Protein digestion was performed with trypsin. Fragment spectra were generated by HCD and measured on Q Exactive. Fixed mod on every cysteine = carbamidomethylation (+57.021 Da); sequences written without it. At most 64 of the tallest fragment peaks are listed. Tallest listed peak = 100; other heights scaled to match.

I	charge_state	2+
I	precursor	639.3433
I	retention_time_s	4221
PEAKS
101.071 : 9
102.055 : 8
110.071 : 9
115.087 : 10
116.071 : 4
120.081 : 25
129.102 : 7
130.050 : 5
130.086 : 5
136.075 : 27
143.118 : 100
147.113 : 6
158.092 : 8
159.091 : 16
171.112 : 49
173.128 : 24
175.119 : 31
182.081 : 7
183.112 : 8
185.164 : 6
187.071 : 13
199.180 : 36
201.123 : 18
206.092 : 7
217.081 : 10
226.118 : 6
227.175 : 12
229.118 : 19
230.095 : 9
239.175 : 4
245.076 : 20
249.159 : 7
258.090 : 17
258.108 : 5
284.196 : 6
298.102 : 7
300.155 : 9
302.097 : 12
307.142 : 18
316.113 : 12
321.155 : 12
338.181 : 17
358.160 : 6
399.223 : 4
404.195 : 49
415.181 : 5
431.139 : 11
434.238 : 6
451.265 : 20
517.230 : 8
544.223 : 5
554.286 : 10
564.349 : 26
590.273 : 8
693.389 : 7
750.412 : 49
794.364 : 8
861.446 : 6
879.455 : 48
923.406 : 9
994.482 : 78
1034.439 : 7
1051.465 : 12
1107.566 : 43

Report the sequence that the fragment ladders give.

Converting the precursor at m/z 639.3433 (2+) to neutral mass gives 1276.672 Da.

y ions read from the C-terminal end; the starting point is water plus a proton (19.018):
y1 175.119: +156.101 = R
y2 338.181: +163.062 = Y
y3 451.265: +113.084 = L/I
y4 564.349: +113.084 = L/I
y5 693.389: +129.040 = E
y6 750.412: +57.023 = G
y7 879.455: +129.043 = E
y8 994.482: +115.027 = D
y9 1107.566: +113.084 = L/I
From the last y ion to the intact peptide (MH+): 170.11 = maybe A + V, or G + L/I; order not shown

The b ladder begins at 1.007 (a proton) and is read from the N-terminus:
b2 171.112: +170.105 = maybe A + V, or G + L/I; order not shown
b3 284.196: +113.084 = L/I
b4 399.223: +115.027 = D

Result: {170.105}LDEGELLYR, incomplete where a mass is shown. Any L could be I.

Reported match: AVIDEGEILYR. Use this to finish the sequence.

170.105: AV, 170.106 by calculation
Whole peptide: calculated 1276.666 Da, measured 1276.672.

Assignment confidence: confident, 99%
Fragment assignments: 102.055 Imm-E | 136.075 Imm-Y | 143.118 a2+ | 158.092 y1-NH3+ | 171.112 b2+ | 175.119 y1+ | 187.071 EG internal | 199.180 IL-CO internal | 201.123 ID-CO internal | 217.081 DE-CO internal | 227.175 IL internal | 229.118 ID internal | 245.076 DE internal | 284.196 b3+ | 298.102 EGE-H2O internal | 300.155 GEI internal | 302.097 DEG internal | 316.113 EGE internal | 321.155 y2-NH3+ | 338.181 y2+ | 358.160 IDE internal | 399.223 b4+ | 415.181 IDEG internal | 431.139 DEGE internal | 434.238 y3-NH3+ | 451.265 y3+ | 554.286 y9++ | 564.349 y4+ | 693.389 y5+ | 750.412 y6+ | 861.446 y7-H2O+ | 879.455 y7+ | 994.482 y8+ | 1107.566 y9+